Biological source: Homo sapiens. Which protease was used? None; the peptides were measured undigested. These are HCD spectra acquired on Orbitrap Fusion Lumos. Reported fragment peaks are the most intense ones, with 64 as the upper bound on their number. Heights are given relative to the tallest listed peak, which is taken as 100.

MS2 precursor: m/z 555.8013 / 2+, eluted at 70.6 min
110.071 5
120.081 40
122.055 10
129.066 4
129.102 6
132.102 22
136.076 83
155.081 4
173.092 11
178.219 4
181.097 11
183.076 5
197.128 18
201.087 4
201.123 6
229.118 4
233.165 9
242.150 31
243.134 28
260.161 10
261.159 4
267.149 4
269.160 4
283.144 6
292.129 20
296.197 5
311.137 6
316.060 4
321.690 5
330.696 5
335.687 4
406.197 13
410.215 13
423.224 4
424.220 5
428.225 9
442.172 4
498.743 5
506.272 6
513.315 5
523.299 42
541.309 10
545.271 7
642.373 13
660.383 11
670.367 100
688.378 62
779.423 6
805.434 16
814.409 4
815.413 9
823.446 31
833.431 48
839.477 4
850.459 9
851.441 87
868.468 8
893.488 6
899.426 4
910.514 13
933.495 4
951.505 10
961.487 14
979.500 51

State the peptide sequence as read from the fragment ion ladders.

Charge 2+ and m/z 555.8013 put the neutral mass of the precursor at 1109.588 Da.

In the y series, reading runs from the C-terminus and begins at water plus a proton (19.018):
y1 132.102: +113.084 = L/I
y2 260.161: +128.059 = Q
y3 423.224: +163.063 = Y
y ion 839.477: +416.253 = a stretch of undetermined residues
y ion 910.514: +71.037 = A
From the last y ion to the intact peptide (MH+): 200.08 = a gap (could be A + E, or C + P, in either order)

We read the b series from the N-terminus, starting from a proton (1.007):
b2 201.087: +200.080 = a gap (could be A + E, or C + P, in either order)
b4 428.225: +227.138 = a gap (could be A + R, or L/I + N, or Q + V, in either order)
b5 541.309: +113.084 = L/I
b6 688.378: +147.069 = F
b7 851.441: +163.063 = Y
b8 979.500: +128.059 = Q
MH+ minus water minus the last b ion: 113.08 = L/I

Across the two ladders, b 428.225 to the complement of y 839.477: 156.10 = R

From these steps alone: <gap 200.080>ARLFYQL. Each L may be isoleucine.

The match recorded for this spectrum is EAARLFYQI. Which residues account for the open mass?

- EA: calculated 200.080, observed 200.080
Whole peptide: calculated 1109.587 Da, measured 1109.588.

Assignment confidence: 99%
Ions assigned: immonium F at 120.081, y1+ at 132.102, immonium Y at 136.076, a2+ at 173.092, b2-H2O+ at 183.076, b2+ at 201.087, int. LF-CO at 233.165, y2-H2O+ at 242.150, y2-NH3+ at 243.134, y2+ at 260.161, int. LF at 261.159, int. FY-CO at 283.144, int. YQ at 292.129, int. FY at 311.137, b6-H2O++ at 335.687, y3-NH3+ at 406.197, b4-H2O+ at 410.215, y3+ at 423.224, int. LFY at 424.220, b4+ at 428.225, a5+ at 513.315, b5-H2O+ at 523.299, b5+ at 541.309, a6+ at 660.383, b6-H2O+ at 670.367, b6+ at 688.378, a7+ at 823.446, b7-H2O+ at 833.431, y6+ at 839.477, b7+ at 851.441, y7-NH3+ at 893.488, y7+ at 910.514, a8+ at 951.505, b8-H2O+ at 961.487, b8+ at 979.500